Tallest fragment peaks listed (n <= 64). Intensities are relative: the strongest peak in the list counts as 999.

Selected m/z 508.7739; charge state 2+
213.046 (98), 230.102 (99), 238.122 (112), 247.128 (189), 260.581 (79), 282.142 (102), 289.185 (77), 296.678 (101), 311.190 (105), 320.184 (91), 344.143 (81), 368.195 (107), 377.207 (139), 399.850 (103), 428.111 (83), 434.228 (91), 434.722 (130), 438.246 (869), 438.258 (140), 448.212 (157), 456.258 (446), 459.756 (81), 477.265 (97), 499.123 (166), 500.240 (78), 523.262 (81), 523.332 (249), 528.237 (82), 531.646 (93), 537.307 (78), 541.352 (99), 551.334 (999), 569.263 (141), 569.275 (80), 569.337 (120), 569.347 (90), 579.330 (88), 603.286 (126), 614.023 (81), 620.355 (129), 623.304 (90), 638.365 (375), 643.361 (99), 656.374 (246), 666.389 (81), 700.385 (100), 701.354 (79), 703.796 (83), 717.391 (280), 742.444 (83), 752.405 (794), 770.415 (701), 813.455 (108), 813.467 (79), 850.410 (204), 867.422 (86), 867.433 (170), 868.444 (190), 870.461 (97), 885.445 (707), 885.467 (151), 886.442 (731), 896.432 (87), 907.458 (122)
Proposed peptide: EGLRLSNDL
Match confidence: very high, 99%
Precursor mass error: +3.4 ppm
Source protein: Apolipoprotein B-100 (Apob, E9Q414)
Taxon: Mus musculus
Measured neutral mass: 1015.533 Da
Residues the ladder does not order: E1-L3
Fragment annotation: {"y2": 247.128, "b3-H2O": 282.142, "y3-NH3": 344.143, "b8-H2O²⁺": 434.228, "b4-H2O": 438.246, "y4": 448.212, "b4": 456.258, "b5-H2O": 551.334, "b5": 569.337, "b6-H2O": 638.365, "b6": 656.374, "y6": 717.391, "b7-H2O": 752.405, "b7": 770.415, "y7-NH3": 813.455, "b8-H2O": 867.433, "y8-NH3": 870.461, "b8": 885.445, "b8+i": 886.442}

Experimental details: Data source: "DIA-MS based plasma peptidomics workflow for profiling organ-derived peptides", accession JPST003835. The sample was prepared from Mus musculus. Conditions of this sample: material: plasma; extract: endogenous peptide extract. Protease treatment was omitted before the peptides were measured. Analysis was carried out on timsTOF HT.